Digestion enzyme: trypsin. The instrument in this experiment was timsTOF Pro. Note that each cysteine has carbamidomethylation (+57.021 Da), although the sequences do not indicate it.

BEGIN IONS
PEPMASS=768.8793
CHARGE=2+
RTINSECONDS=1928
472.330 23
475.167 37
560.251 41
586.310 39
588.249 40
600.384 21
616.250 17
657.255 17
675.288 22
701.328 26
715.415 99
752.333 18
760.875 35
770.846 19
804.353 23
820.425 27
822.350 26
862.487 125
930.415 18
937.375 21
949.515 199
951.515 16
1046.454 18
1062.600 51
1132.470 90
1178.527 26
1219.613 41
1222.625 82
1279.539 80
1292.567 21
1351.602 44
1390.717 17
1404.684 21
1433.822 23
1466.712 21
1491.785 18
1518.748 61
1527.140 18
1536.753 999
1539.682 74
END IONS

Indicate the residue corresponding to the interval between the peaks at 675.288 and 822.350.
A difference of 147.062 is observed; it matches phenylalanine (F), residue mass 147.068.

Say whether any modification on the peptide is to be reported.
No modification to report.

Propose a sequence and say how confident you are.
AGGECLSFDQLALR
How sure: 0.99

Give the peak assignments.
472.33 y4 | 475.17 b5 | 560.25 a6 | 588.25 b6 | 600.38 y5 | 675.29 b7 | 715.42 y6 | 804.35 b8-H2O | 822.35 b8 | 862.49 y7 | 937.38 b9 | 949.52 y8 | 1062.60 y9 | 1178.53 b11 | 1222.63 y10 | 1536.75 parent

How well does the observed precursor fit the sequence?
Error in ppm: +2.5 (calculated m/z 768.8774).

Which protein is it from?
60S ribosomal protein L18-2 (AM587_10009808, A0A0W8BXI1), residues 159 to 172; the same sequence is also encoded elsewhere (other genes: 2).

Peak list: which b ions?
b5, b6, b7, b8, b9 and b11.